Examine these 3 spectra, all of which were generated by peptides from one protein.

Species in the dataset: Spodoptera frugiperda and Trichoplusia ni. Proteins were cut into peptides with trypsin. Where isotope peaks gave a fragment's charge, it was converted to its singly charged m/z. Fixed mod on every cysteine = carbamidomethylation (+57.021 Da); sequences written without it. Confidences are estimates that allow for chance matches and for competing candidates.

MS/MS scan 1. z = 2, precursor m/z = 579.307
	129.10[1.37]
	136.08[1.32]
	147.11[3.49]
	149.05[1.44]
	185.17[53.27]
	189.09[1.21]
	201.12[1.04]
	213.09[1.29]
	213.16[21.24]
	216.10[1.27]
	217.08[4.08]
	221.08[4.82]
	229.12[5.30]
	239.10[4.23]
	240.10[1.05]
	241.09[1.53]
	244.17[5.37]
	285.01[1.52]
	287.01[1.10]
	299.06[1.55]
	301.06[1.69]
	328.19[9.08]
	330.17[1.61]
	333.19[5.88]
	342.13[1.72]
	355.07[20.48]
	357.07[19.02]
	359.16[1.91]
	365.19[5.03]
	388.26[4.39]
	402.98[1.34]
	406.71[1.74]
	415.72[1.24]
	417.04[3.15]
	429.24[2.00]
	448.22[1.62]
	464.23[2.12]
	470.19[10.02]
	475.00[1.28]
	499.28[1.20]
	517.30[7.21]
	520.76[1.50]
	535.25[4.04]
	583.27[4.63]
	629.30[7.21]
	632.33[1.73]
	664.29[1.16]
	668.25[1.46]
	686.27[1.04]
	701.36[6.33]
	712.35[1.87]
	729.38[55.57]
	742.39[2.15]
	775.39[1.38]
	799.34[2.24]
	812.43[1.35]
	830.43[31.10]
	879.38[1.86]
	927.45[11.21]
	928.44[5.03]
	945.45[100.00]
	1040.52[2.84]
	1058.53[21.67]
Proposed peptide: VLDTPDEQLK
Conf.: secure, 99%
Peak assignments: 129.10 = y1-H2O; 147.11 = y1; 185.17 = a2; 189.09 = int(DT-CO); 201.12 = int(LD-CO); 213.09 = int(PD); 213.16 = b2; 217.08 = int(DT); 229.12 = int(LD); 328.19 = b3; 330.17 = int(LDT); 342.13 = int(PDE); 365.19 = y6^2+; 388.26 = y3; 406.71 = y7-H2O^2+; 415.72 = y7^2+; 429.24 = b4; 464.23 = y8-H2O^2+; 470.19 = int(PDEQ); 499.28 = y4-H2O; 517.30 = y4; 520.76 = y9-H2O^2+; 583.27 = int(PDEQL); 632.33 = y5; 712.35 = y6-NH3; 729.38 = y6; 830.43 = y7; 927.45 = y8-H2O; 928.44 = y8-NH3; 945.45 = y8; 1040.52 = y9-H2O; 1058.53 = y9

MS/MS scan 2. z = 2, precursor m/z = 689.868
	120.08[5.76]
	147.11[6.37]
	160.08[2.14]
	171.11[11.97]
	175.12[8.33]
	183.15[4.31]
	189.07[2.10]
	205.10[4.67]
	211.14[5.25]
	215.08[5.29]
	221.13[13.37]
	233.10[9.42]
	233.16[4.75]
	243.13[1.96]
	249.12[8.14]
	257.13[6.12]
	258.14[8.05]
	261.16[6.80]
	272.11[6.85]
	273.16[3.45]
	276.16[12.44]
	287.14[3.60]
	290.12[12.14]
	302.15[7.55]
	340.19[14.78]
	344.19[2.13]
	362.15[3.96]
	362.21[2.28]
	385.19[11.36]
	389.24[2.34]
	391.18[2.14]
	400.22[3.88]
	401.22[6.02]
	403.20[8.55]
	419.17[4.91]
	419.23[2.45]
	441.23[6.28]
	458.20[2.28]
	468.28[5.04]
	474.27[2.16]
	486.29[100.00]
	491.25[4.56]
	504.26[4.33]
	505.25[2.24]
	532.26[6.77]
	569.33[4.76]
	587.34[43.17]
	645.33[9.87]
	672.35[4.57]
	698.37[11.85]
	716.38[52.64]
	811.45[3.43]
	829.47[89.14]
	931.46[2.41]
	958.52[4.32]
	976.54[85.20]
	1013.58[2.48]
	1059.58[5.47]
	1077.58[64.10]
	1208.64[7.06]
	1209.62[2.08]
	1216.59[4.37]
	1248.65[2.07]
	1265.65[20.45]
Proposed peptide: LGMTFLETPLEK
Conf.: secure, 99%
Peak assignments: 120.08 = imm F; 147.11 = y1; 171.11 = b2; 183.15 = int(PL-CO); 189.07 = int(GM); 205.10 = int(MT-CO); 211.14 = int(PL); 215.08 = int(MT-H2O); 221.13 = int(TF-CO); 233.10 = int(MT); 233.16 = int(FL-CO); 243.13 = int(LE); 249.12 = int(TF); 258.14 = y2-H2O; 261.16 = int(FL); 272.11 = int(GMT-H2O); 276.16 = y2; 290.12 = int(GMT); 302.15 = b3; 340.19 = int(PLE); 362.21 = int(TFL); 385.19 = b4-H2O; 389.24 = y3; 403.20 = b4; 441.23 = int(LETP); 468.28 = y4-H2O; 486.29 = y4; 491.25 = int(TFLE); 532.26 = b5-H2O; 569.33 = y5-H2O; 587.34 = y5; 698.37 = y6-H2O; 716.38 = y6; 811.45 = y7-H2O; 829.47 = y7; 958.52 = y8-H2O; 976.54 = y8; 1059.58 = y9-H2O; 1077.58 = y9; 1265.65 = y11

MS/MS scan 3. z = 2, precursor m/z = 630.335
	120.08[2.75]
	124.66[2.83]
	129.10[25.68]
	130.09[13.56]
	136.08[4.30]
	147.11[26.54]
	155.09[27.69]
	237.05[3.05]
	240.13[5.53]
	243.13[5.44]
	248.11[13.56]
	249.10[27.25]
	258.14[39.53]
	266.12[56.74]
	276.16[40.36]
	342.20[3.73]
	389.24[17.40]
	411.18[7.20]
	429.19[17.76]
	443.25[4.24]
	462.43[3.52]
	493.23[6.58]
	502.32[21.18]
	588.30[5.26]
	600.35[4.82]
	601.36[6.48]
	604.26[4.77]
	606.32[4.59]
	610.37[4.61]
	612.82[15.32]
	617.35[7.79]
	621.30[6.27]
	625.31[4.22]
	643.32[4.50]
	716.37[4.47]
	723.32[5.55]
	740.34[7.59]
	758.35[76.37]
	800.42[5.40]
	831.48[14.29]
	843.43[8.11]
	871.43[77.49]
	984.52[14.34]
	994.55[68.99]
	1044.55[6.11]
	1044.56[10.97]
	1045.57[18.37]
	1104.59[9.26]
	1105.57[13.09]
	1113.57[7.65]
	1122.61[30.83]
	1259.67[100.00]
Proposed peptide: HQYTIDIIEK
Conf.: secure, 99%
Peak assignments: 129.10 = y1-H2O; 130.09 = y1-NH3; 136.08 = imm Y; 147.11 = y1; 243.13 = int(IE); 248.11 = b2-H2O; 249.10 = b2-NH3; 258.14 = y2-H2O; 266.12 = b2; 276.16 = y2; 389.24 = y3; 411.18 = b3-H2O; 429.19 = b3; 443.25 = int(TIDI); 493.23 = int(YTID); 502.32 = y4; 617.35 = y5; 625.31 = b5-H2O; 643.32 = b5; 740.34 = b6-H2O; 758.35 = b6; 831.48 = y7; 871.43 = b7; 984.52 = b8; 994.55 = y8; 1104.59 = y9-H2O; 1105.57 = y9-NH3; 1113.57 = b9; 1122.61 = y9; 1259.67 = precursor

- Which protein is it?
  tRNA (guanosine(18)-2'-O)-methyltransferase TARBP1 (LOC113497721, A0A7E5VXZ8, Trichoplusia ni).

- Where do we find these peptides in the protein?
  LGMTFLETPLEK (157-168), VLDTPDEQLK (169-178), HQYTIDIIEK (1114-1123).

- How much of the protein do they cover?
  Of the 1414 residues in the protein, the peptides cover 32, or 2%.